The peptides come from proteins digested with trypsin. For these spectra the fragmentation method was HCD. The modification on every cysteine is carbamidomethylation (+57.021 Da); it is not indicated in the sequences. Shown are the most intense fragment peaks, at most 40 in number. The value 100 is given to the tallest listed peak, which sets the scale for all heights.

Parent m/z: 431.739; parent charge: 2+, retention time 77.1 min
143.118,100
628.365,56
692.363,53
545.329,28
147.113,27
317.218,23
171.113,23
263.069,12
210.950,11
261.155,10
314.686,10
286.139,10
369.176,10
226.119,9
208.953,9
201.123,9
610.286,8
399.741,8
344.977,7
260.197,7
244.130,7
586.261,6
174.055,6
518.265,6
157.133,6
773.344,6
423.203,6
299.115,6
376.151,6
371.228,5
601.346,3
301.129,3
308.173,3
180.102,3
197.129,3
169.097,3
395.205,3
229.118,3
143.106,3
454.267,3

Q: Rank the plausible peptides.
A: GLM[+15.9949]DIGIK
P(correct): 0.99

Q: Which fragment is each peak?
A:
y1+ 147.113
y2+ 260.197
y3+ 317.218
y5+ 545.329
y6+ 692.363
b2+ 171.113
y6-CH4SO+ 628.365
b4-CH4SO+ 369.176
a2+ 143.118
precursor-CH4SO++ 399.741
int(DI-CO) 201.123
int(DI) 229.118
int(M[+15.9949]D) 263.069
int(DIG) 286.139
int(LM[+15.9949]D) 376.151

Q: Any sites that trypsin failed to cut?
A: None were missed.

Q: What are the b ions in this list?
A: b2.